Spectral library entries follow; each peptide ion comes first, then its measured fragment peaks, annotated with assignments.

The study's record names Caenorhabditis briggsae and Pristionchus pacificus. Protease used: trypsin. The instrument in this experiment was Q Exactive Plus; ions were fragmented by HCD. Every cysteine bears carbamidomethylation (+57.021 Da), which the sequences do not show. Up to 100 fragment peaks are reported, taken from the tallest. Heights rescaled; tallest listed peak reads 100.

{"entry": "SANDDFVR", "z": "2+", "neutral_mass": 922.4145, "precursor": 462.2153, "moz": [131.082, 359.028, 159.077, 429.089, 765.353, 86.097, 87.056, 175.119, 651.310, 237.123, 536.284, 136.076, 70.066, 72.082, 67.664, 421.257, 91.058, 129.103, 659.346, 167.056, 445.120, 748.324, 84.082, 88.040, 147.113, 274.188, 110.072, 74.061, 341.017, 101.072, 230.078, 120.081, 235.107, 249.160, 648.335, 186.087, 102.055, 366.153, 84.045, 96.467, 75.056, 218.059, 158.092, 437.901, 649.329, 130.086, 722.369, 201.123, 819.362, 173.093, 173.128, 141.102, 353.527, 141.066, 223.063, 265.118, 836.390, 631.379, 447.100, 383.181, 431.897, 225.043, 432.223, 592.311, 257.161, 201.087, 345.106, 273.119, 776.308, 529.788, 73.048, 277.155, 185.165, 431.563, 264.134, 638.790, 304.162, 70.030, 394.219, 86.061, 178.053, 85.029, 847.350, 85.040, 193.097, 155.118, 545.298, 217.082, 374.667, 202.083, 73.045, 155.081, 705.393, 422.201, 187.107, 85.036, 197.129, 234.145, 240.136, 374.177], "relInt": [100, 79, 57, 54, 50, 40, 29, 26, 23, 19, 16, 16, 14, 13, 13, 13, 13, 13, 10, 10, 10, 10, 10, 8, 8, 8, 8, 7, 7, 7, 6, 6, 6, 6, 5, 5, 4, 4, 4, 4, 3, 3, 3, 3, 3, 3, 3, 3, 3, 3, 3, 3, 3, 3, 3, 2, 2, 2, 2, 2, 2, 2, 2, 2, 2, 2, 2, 2, 2, 2, 2, 2, 2, 2, 2, 2, 2, 2, 2, 2, 2, 2, 2, 2, 2, 2, 2, 2, 2, 2, 2, 2, 2, 2, 2, 2, 2, 2, 2, 2], "annotation": ["a2", "", "b2", "", "y6", "", "N immonium", "y1", "y5", "", "y4", "", "", "V immonium", "", "y3", "", "", "", "", "", "y6-17", "", "D immonium", "", "y2", "", "", "", "", "", "F immonium", "", "", "", "", "", "", "", "", "", "", "y1-17", "", "", "", "", "", "y7-17", "", "", "", "", "b2-18", "", "", "y7", "", "", "y6^2+", "", "", "", "", "y2-17", "", "int. NDD", "b3", "", "", "", "", "", "", "", "", "", "", "", "", "", "", "", "", "", "", "", "", "y6-17^2+", "", "", "", "", "", "", "", "", "", "", "y6-18^2+"]}
Confidence in the match: 0.99

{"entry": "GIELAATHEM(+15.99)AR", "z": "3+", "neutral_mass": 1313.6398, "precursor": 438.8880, "moz": [143.118, 171.113, 451.712, 572.775, 563.770, 215.139, 416.193, 508.254, 380.674, 531.771, 330.150, 243.134, 419.712, 760.341, 659.293, 522.235, 197.129, 540.775, 102.056, 902.416, 300.155, 476.254, 831.379, 296.161, 314.172, 595.294, 175.119, 696.342, 185.129, 442.707, 110.072, 838.416, 147.113, 201.124, 767.380, 225.124, 384.193, 157.134, 129.102, 298.151, 458.234, 348.674, 554.761, 429.749, 407.188, 185.165, 200.103, 499.248, 420.208, 142.110, 143.082, 173.092, 393.191, 268.165, 246.156, 115.087, 244.129, 136.076, 410.707, 367.198, 432.885, 130.087, 183.077, 371.670, 385.207, 173.129, 256.167, 283.176, 260.198, 522.769, 170.105], "relInt": [100, 28, 24, 17, 16, 15, 13, 13, 10, 9, 8, 8, 7, 7, 7, 6, 6, 6, 6, 5, 5, 5, 4, 4, 4, 4, 4, 4, 4, 4, 3, 3, 3, 3, 3, 3, 3, 3, 2, 2, 2, 2, 2, 2, 2, 2, 2, 2, 2, 2, 2, 2, 2, 2, 1, 1, 1, 1, 1, 1, 1, 1, 1, 1, 1, 1, 1, 1, 1, 1, 1], "annotation": ["a2", "b2", "y8^2+", "y10^2+", "y10-18^2+", "int. IE-28", "y7^2+", "y9^2+", "y6^2+", "", "y5^2+", "int. IE", "y8-64^2+", "y6", "y5", "y4", "", "y10-64^2+", "E immonium", "y8", "b3", "y9-64^2+", "y7", "int. ELA-18", "int. ELA", "y5-64", "y1", "y6-64", "int. LA", "y8-18^2+", "H immonium", "y8-64", "", "", "y7-64", "int. IE-18", "y7-64^2+", "int. LA-28", "", "y5-64^2+", "y4-64", "y6-64^2+", "", "", "y7-18^2+", "", "", "y9-18^2+", "", "", "int. AA", "int. AT", "y3", "", "y2", "int. AA-28", "int. AAT", "", "", "", "parent-18^3+", "", "", "y6-18^2+", "int. ELAA", "", "int. LAA", "", "", "", ""]}
Confidence in the match: 0.99

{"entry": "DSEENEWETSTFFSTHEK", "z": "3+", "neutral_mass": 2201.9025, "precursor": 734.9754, "moz": [175.072, 314.099, 748.363, 203.066, 1184.561, 903.432, 601.294, 895.432, 1083.511, 750.347, 996.482, 1313.601, 185.056, 173.129, 159.092, 452.220, 249.160, 244.093, 632.354, 201.123, 871.887, 836.447, 316.130, 936.404, 199.072, 657.304, 970.492, 332.108, 592.784, 373.135, 1191.667, 413.214, 324.191, 355.124, 225.123, 927.902, 1001.429, 604.347, 259.092, 1499.681, 514.264, 221.092, 1096.531, 233.165, 805.868, 241.082, 157.061, 1500.704, 226.082, 175.119, 814.863, 189.087, 243.134, 461.152, 1000.931, 276.157, 240.098, 741.833, 277.156, 216.099, 927.409, 361.198, 217.082, 448.222, 704.240, 648.302, 430.172, 474.283, 729.365, 374.685, 286.104, 992.432, 443.142, 504.759, 258.108, 559.214, 841.443, 854.876, 728.362, 288.135, 660.260, 918.420, 297.120, 258.145, 741.344, 330.166, 542.262, 1093.543, 1111.504, 215.139, 545.319, 863.383, 992.921, 547.283, 727.370, 914.497, 907.460, 1295.596, 231.098, 558.172], "relInt": [100, 96, 87, 84, 82, 81, 78, 76, 67, 60, 59, 55, 54, 50, 49, 48, 46, 45, 43, 38, 38, 36, 35, 34, 34, 32, 29, 28, 27, 27, 26, 26, 25, 25, 25, 25, 24, 24, 24, 23, 21, 21, 21, 21, 21, 20, 20, 20, 20, 20, 19, 19, 19, 19, 18, 17, 17, 17, 17, 17, 17, 17, 16, 16, 16, 16, 15, 15, 15, 15, 15, 14, 14, 14, 13, 13, 13, 12, 12, 12, 12, 11, 11, 11, 11, 11, 11, 11, 11, 11, 11, 11, 11, 11, 11, 11, 11, 10, 10, 10], "annotation": ["a2", "b3-18", "y6", "b2", "y10", "", "y5", "y7", "y9", "y12^2+", "y8", "y11", "b2-18", "", "W immonium", "", "", "int. EN", "", "", "y14^2+", "", "int. EW", "y15^2+", "int. SE-18", "y11^2+", "", "b3", "y10^2+", "int. EEN", "", "y3", "", "int. EEN-18", "", "y15-17^2+", "y16^2+ iso1", "", "int. EE", "y12", "y4", "", "", "", "y13-18^2+", "int. EE-18", "", "", "int. EN-18", "", "y13^2+", "int. TS", "", "b4", "y16^2+", "y2", "", "y12-17^2+", "", "int. EN-28", "y15-18^2+", "", "int. SE", "y7^2+", "b6", "y11-18^2+", "int. NEW", "", "", "y6^2+", "", "", "b4-18", "", "", "int. ENEW", "", "", "", "int. EW-28", "", "", "", "y2-18", "y12-18^2+", "", "y9^2+", "", "", "", "", "", "", "", "", "", "", "y11-18", "int. ET", "b5-17"]}
Confidence in the match: 0.99

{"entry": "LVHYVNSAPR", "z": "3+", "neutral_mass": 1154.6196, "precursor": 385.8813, "moz": [86.097, 272.172, 173.129, 417.246, 175.119, 292.681, 201.123, 430.239, 136.076, 110.072, 120.081, 87.056, 350.219, 157.134, 513.279, 343.209, 544.283, 255.145, 147.113, 237.135, 136.590, 185.165, 129.103, 84.081, 420.225, 588.336, 133.061, 339.902, 612.351, 472.243, 277.190, 304.162, 88.040, 527.258, 309.186, 400.195, 659.380, 398.707, 131.082, 341.190, 159.076, 301.129, 398.211, 357.912, 239.997, 463.731, 813.431, 155.118, 112.087, 321.191, 376.196, 246.614, 377.731, 286.177, 158.092, 171.113, 273.137, 185.129, 130.086, 806.415, 241.154, 143.118, 503.262, 341.696, 128.107, 199.181, 789.396, 726.388, 235.143, 351.217, 553.270, 363.697, 244.165, 116.070, 85.011, 166.061, 429.214, 380.205, 643.349, 237.886, 471.271, 213.159, 795.407, 485.286, 191.118, 220.107, 227.175, 319.685, 84.045, 308.211, 617.359, 197.128, 389.240, 521.774, 530.327, 602.360, 202.082, 269.149, 377.194, 555.256], "relInt": [100, 99, 69, 64, 35, 31, 29, 28, 24, 22, 20, 19, 17, 15, 14, 14, 13, 13, 12, 12, 11, 11, 11, 11, 11, 10, 10, 10, 10, 9, 8, 8, 8, 8, 7, 7, 7, 7, 6, 6, 6, 6, 6, 6, 6, 5, 5, 5, 5, 5, 5, 5, 5, 5, 4, 4, 4, 4, 4, 4, 4, 4, 4, 4, 4, 4, 4, 4, 4, 4, 4, 3, 3, 3, 3, 3, 3, 3, 3, 3, 3, 3, 3, 3, 3, 3, 3, 3, 3, 3, 3, 3, 3, 3, 3, 3, 3, 3, 3, 3], "annotation": ["L/I immonium", "y2", "", "", "y1", "", "", "y4", "Y immonium", "H immonium", "", "N immonium", "b3", "", "b4", "y3", "y5", "y2-17", "", "int. VH", "y2^2+", "a2", "", "", "", "", "", "", "b5", "y8^2+", "", "", "", "y5-17", "", "int. VHY", "", "b7-17^2+", "int. SA-28", "", "int. SA", "int. HY", "b7-18^2+", "", "", "y8-17^2+", "b7", "", "R-17 immonium", "", "", "", "", "", "y1-17", "", "int. HY-28", "", "", "y7", "", "", "", "", "", "", "y7-17", "b6", "", "", "", "b6^2+", "", "", "", "", "", "parent-17^3+", "y6", "", "", "b2", "b7-18", "a4", "", "", "", "", "", "", "", "", "", "y9^2+", "", "", "int. NS", "", "", ""]}
Confidence in the match: 0.99

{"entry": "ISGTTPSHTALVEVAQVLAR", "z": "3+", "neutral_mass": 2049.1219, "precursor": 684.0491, "moz": [657.405, 969.027, 885.516, 925.513, 201.124, 756.473, 942.458, 243.134, 586.368, 1126.579, 173.129, 314.171, 215.139, 458.309, 795.953, 251.103, 359.237, 1066.554, 984.586, 953.471, 246.157, 1055.543, 647.837, 1294.665, 429.089, 846.478, 175.119, 782.918, 960.018, 779.396, 1090.582, 229.118, 1165.618, 917.011, 477.238, 639.331, 678.028, 782.420, 442.230, 359.028, 566.371, 1097.671, 1168.709, 1269.752, 355.070, 240.135, 1052.543, 1181.579, 787.451, 200.103, 524.776, 157.133, 399.262, 519.783, 591.291, 916.509, 677.691, 638.833, 534.284, 468.232, 423.227, 533.780, 786.943, 697.374, 147.113, 574.309, 183.113, 569.332, 583.316, 713.432, 607.319, 897.506, 329.146, 1255.634, 185.129, 706.389, 279.097, 835.430, 838.453, 965.508, 903.990, 239.095, 284.682, 840.386, 502.119, 258.146, 185.165, 359.194, 299.172, 536.309, 529.371, 704.410, 640.378, 935.472, 171.113, 759.481, 837.462, 677.353, 1003.546, 675.857], "relInt": [100, 88, 67, 60, 60, 58, 58, 58, 55, 53, 51, 46, 45, 33, 31, 29, 28, 28, 27, 25, 24, 22, 21, 21, 20, 19, 19, 18, 17, 17, 17, 16, 15, 13, 13, 12, 12, 12, 12, 11, 10, 10, 10, 10, 10, 9, 9, 9, 9, 9, 9, 8, 8, 8, 8, 8, 8, 8, 8, 8, 7, 7, 7, 7, 7, 7, 7, 7, 7, 7, 7, 7, 7, 6, 6, 6, 6, 6, 6, 6, 6, 6, 6, 6, 6, 6, 6, 6, 6, 6, 6, 5, 5, 5, 5, 5, 5, 5, 5, 5], "annotation": ["y6", "y19^2+", "y8", "y18^2+", "b2", "y7", "", "", "y5", "", "a2", "", "", "y4", "y15^2+", "", "y3", "b11", "y9", "b10", "y2", "", "b13^2+", "b13", "", "y16^2+", "y1", "", "y19-18^2+", "", "", "int. VE", "b12", "y18-18^2+ iso1", "b10^2+", "", "", "", "b5-18", "", "", "y10", "y11", "y12", "", "b3-18", "", "", "y15-18^2+ iso1", "int. AQ", "b11-18^2+", "int. AL-28", "", "", "", "y18-18^2+", "", "b13-18^2+", "b11^2+ iso1", "b10-18^2+", "", "b11^2+", "y15-18^2+", "b14^2+", "", "b12-18^2+", "b2-18", "", "b12^2+", "", "int. PSHTAL", "", "", "", "int. AL", "", "", "", "", "", "", "", "", "", "", "b3", "", "b4", "int. VAQ", "", "", "", "y6-17", "", "int. VA", "", "", "", "", ""]}
Confidence in the match: 0.99

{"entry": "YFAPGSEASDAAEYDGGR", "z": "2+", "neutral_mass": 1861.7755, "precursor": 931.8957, "moz": [741.311, 776.830, 311.139, 1481.615, 283.144, 1040.428, 289.162, 1111.466, 382.176, 838.369, 732.306, 1384.568, 567.252, 953.395, 1240.505, 136.076, 767.331, 371.157, 442.194, 644.254, 696.297, 1385.551, 1327.541, 1552.641, 404.189, 767.824, 242.114, 697.289, 1193.468, 353.145, 155.082, 715.291, 786.324, 424.183, 529.226, 511.217, 823.359, 1194.456, 915.369, 169.097, 742.180, 923.417], "relInt": [100, 33, 26, 26, 17, 15, 11, 11, 10, 9, 7, 7, 6, 6, 5, 5, 5, 5, 4, 4, 4, 4, 3, 3, 3, 3, 3, 2, 2, 2, 2, 2, 1, 1, 1, 1, 1, 1, 1, 1, 1, 1], "annotation": ["y15^2+", "y16^2+", "b2", "y15", "a2", "y10", "y3", "y11", "b3", "y8", "y15-18^2+", "y14", "y5", "y9", "y12", "Y immonium", "y7", "int. PGSE", "int. PGSEA", "", "y6", "", "y13", "y16", "y4", "y16-18^2+", "int. PGS", "", "", "", "int. PG", "", "", "", "int. PGSEAS", "", "b8", "", "", "int. AP", "", ""]}
Confidence in the match: 0.99